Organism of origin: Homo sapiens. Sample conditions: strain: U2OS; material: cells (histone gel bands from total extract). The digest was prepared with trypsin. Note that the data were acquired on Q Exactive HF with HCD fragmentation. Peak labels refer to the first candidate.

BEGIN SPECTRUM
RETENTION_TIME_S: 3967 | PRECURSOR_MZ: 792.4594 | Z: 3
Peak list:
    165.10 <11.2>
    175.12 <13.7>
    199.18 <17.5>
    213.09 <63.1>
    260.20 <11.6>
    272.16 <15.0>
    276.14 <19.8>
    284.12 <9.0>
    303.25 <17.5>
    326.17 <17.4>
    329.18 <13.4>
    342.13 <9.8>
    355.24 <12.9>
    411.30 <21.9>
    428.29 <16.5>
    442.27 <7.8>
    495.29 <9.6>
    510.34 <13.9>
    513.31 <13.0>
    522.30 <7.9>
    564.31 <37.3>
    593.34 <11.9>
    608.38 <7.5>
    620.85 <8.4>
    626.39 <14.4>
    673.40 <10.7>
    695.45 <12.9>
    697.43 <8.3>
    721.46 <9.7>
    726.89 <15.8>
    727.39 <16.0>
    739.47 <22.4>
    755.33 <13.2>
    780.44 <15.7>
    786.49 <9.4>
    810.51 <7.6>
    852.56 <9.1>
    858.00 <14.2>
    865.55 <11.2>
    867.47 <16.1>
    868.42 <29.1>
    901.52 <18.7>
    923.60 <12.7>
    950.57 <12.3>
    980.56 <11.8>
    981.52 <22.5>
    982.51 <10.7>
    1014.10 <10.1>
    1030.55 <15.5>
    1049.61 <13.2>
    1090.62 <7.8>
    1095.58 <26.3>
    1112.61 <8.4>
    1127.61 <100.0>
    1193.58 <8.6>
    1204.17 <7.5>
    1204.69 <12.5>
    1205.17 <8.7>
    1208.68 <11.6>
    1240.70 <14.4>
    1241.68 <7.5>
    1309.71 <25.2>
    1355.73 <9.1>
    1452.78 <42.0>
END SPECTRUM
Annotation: 199.18: a2, 260.20: y2, 284.12: internal APD, 326.17: internal PDL, 329.18: internal SK(+56.03)G, 342.13: internal PED, 355.24: internal K(+56.03)GL, 411.30: b3, 442.27: internal SK(+56.03)GL, 510.34: y4, 513.31: internal K(+56.03)SK(+56.03)G, 564.31: y9++, 620.85: y10++, 673.40: y5, 721.46: b6-H2O, 726.89: y12++, 739.47: b6, 786.49: y6, 852.56: b7, 901.52: y7, 923.60: b8, 1030.55: y8, 1127.61: y9, 1240.70: y10, 1355.73: y11, 1452.78: y12
Proposed peptide: ILK(+56.03)SK(+56.03)GLAPDLPEDLYHLIK
Probability: 85%
Formula: C112H183N25O31
Calculated monoisotopic mass: 2374.3512 Da
Share of listed intensity explained: 46%
Bond coverage: 13 of 19
Organism: Homo sapiens
Observed mass: 2374.356 Da
Order taken from the database: I1-K3, S4-G6, H17-L18, I19-K20